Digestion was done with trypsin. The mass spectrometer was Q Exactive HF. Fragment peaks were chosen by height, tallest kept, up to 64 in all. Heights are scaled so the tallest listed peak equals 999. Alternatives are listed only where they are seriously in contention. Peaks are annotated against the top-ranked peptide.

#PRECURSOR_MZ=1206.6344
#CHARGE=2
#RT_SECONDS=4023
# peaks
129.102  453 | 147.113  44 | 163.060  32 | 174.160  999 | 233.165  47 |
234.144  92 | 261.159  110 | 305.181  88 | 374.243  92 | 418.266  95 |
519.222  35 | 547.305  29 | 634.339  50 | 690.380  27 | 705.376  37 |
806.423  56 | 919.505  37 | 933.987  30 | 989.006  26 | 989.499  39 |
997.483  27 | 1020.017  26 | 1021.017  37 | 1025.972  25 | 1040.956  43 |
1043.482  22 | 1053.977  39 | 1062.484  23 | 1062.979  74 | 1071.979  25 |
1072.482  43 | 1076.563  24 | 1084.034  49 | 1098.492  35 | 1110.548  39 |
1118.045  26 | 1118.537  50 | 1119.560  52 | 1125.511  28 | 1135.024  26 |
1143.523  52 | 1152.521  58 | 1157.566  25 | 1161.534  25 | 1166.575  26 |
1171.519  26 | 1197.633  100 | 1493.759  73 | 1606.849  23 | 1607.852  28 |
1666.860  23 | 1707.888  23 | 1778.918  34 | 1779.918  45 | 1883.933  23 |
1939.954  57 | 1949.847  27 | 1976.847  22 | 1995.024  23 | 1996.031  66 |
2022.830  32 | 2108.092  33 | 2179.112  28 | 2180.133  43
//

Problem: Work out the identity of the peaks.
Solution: y1 +K = 147.113; y2 +S = 234.144; y3 +A = 305.181; y4 +L = 418.266; y5 +E = 547.305; y6 +S = 634.339; y7 +A = 705.376; y8 +T = 806.423; y9 +L = 919.505; y15 = 1666.860; y18 +GSE = 1939.954; y19++ +V = 1020.017; y20++ +L = 1076.563; b2 +IF = 261.159; b3 +L = 374.243; b13 = 1493.759; b14 +L = 1606.849; b15 +T = 1707.888; b16 +A = 1778.918; b19 +SEL = 2108.092; b20 +A = 2179.112; y1-H2O = 129.102; b18-H2O++ = 989.006; b18-NH3++ = 989.499; a2 = 233.165; p-H2O++ = 1197.633; b14 iso1 = 1607.852; b16 iso1 = 1779.918; b20 iso1 = 2180.133

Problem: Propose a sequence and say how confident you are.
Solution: IFLVGSEALYREDLTASELASK
Match confidence: confident

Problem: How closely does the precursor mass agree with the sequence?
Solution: m/z calculated: 1206.6365. Resulting error: -1.7 ppm.